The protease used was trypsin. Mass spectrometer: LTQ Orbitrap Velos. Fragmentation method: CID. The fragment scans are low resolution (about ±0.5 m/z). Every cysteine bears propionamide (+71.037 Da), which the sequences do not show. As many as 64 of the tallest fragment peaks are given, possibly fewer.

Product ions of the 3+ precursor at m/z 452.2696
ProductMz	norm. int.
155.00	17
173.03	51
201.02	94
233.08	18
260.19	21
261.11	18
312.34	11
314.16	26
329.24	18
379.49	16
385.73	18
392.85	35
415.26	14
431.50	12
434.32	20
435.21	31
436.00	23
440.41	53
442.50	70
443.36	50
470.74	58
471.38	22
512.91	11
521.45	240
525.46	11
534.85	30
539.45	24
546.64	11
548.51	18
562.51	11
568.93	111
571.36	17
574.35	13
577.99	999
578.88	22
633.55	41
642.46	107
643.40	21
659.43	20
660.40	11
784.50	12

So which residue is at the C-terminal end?
Lysine (K).

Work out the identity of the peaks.
260.19 y2
392.85 y7^2+
442.50 y8^2+
470.74 y9^2+
521.45 y10^2+
577.99 y11^2+
642.46 y12^2+
201.02 b2
314.16 b3
568.93 y11-H2O^2+
633.55 y12-H2O^2+
539.45 b11-H2O^2+
173.03 a2

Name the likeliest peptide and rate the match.
AELTGVPGKIELK (99%)